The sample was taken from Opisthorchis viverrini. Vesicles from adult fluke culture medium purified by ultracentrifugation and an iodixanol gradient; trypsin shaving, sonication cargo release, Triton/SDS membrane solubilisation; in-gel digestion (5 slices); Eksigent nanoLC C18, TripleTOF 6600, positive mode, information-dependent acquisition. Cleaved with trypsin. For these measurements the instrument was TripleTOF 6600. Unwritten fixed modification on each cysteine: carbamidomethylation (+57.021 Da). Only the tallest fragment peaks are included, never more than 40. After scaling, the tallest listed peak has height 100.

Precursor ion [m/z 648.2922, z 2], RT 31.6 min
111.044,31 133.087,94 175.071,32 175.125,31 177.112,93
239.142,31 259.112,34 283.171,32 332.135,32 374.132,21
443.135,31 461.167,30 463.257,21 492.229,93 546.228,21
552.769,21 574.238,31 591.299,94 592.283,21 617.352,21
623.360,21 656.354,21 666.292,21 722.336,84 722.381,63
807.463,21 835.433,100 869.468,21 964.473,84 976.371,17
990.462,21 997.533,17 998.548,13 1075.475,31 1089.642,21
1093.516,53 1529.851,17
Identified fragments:
835.43: y6
591.30: y4
492.23: y3
722.34: y5
964.47: y7
1093.52: y8
175.07: a2
175.13: y1
443.14: b4-H2O
574.24: b5
1075.48: y8-H2O
461.17: b4
990.46: b8
Top hit: SDEELMVWMR
Reliability: 0.99
PTMs: none | Chemical formula: C55H86N14O18S2 | Calculated mass: 1294.5686 Da | Mass error: +1.0 ppm | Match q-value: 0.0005 | Measured neutral mass: 1294.570 Da | Residues the ladder does not order: S1-D2